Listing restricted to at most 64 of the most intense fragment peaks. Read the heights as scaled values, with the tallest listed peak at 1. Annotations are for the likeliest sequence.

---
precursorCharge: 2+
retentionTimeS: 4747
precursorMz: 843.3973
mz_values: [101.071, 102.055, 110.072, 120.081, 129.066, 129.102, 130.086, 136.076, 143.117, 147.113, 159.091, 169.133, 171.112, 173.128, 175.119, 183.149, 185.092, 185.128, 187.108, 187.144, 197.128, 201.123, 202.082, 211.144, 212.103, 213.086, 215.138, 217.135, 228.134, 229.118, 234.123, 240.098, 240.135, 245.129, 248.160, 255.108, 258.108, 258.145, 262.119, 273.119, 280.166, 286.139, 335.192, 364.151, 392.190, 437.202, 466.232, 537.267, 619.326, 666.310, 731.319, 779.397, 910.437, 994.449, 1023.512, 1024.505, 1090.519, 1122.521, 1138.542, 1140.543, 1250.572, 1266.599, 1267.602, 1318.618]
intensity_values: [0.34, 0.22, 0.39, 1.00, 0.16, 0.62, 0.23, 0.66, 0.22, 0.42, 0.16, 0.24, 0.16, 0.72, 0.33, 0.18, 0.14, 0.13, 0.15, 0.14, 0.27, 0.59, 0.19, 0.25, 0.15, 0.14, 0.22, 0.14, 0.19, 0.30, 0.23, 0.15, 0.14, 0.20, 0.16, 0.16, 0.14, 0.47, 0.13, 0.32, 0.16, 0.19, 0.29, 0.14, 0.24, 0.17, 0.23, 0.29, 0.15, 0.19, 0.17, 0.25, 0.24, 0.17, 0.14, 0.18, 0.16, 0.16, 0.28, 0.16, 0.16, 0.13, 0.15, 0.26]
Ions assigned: 147.11 = y1 +K | 248.16 = y2 +T | 335.19 = y3 +S | 466.23 = y4 +M | 537.27 = y5 +A | 666.31 = y6 +E | 779.40 = y7 +L | 910.44 = y8 +M | 1023.51 = y9 +L | 1138.54 = y10 +D | 1266.60 = y11 +Q | 273.12 = b3 +ASN | 129.10 = y1-H2O | 130.09 = y1-NH3 | 255.11 = b3-H2O | 101.07 = imm. Q | 102.06 = imm. E | 120.08 = imm. F | 1267.60 = y11 13C
Assignment: ASNFQDLMLEAMSTK 0.99
Molecular formula: C71H116N18O25S2; Theoretical neutral mass: 1684.7800 Da; Source protein: SAM50-like protein CG7639 (CG7639, Q9V784); Protein positions: 51-65; Observed mass: 1684.780 Da; Stretches of unproven order: A1-N3

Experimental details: The specimen is from Drosophila melanogaster. The digesting enzyme was trypsin. Measured on Q Exactive (HCD).